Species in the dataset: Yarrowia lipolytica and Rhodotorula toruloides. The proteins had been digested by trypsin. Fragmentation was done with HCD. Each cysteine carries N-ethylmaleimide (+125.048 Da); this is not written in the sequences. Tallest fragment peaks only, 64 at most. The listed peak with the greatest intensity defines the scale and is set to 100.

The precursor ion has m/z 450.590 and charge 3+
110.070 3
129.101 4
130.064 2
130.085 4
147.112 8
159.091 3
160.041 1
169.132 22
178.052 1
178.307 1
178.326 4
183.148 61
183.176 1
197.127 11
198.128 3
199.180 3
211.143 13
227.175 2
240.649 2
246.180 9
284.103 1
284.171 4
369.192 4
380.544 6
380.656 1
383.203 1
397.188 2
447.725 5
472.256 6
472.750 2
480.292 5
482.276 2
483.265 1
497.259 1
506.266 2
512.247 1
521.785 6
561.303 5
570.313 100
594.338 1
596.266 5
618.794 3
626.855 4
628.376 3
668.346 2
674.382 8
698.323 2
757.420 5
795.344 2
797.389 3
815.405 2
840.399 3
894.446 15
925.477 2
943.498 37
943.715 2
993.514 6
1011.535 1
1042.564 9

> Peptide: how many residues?
A total of 11 residues.

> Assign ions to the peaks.
147.112 -> y1, 246.180 -> y2, 628.376 -> y5, 757.420 -> y6, 943.498 -> y7, 472.256 -> y7²⁺, 1042.564 -> y8, 521.785 -> y8²⁺, 570.313 -> y9²⁺, 380.544 -> y9³⁺, 626.855 -> y10²⁺, 211.143 -> b2, 129.101 -> y1-H2O, 130.085 -> y1-NH3, 925.477 -> y7-H2O, 561.303 -> y9-H2O²⁺, 183.148 -> a2, 169.132 -> int. PV-CO, 197.127 -> int. PV, 383.203 -> int. ERP, 512.247 -> int. PVWE, 668.346 -> int. PVWER, 159.091 -> W immonium

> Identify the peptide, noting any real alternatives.
PIPVWERPEVK, 0.99